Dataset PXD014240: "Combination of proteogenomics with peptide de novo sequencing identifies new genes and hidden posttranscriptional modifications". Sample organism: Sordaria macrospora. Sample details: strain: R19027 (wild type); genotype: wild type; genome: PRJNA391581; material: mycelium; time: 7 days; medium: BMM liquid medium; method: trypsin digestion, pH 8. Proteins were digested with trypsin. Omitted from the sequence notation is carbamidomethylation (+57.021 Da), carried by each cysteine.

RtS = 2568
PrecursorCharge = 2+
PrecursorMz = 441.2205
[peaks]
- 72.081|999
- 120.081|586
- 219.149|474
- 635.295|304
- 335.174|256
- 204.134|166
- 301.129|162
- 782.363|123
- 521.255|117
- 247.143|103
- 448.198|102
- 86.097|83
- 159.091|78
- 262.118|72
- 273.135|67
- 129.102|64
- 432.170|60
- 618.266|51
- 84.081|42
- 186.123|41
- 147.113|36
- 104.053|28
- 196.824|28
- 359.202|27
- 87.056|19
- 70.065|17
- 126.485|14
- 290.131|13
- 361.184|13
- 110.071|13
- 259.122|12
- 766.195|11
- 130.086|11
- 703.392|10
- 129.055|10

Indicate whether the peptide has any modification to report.
No, there is none to report.

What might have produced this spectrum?
VFNWMGK (0.99)

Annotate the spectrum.
72.081 immonium V, 84.081 immonium K-17, 87.056 immonium N, 104.053 immonium M, 120.081 immonium F, 129.102 y1-18, 130.086 y1-17, 147.113 y1, 159.091 immonium W, 186.123 y2-18, 204.134 y2, 219.149 a2, 247.143 b2, 262.118 int. FN, 273.135 int. NW-28, 301.129 int. NW, 335.174 y3, 361.184 b3, 432.170 int. NWM, 448.198 int. FNW, 521.255 y4, 618.266 y5-17, 635.295 y5, 782.363 y6

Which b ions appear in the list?
b2 and b3.

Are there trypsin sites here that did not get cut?
None.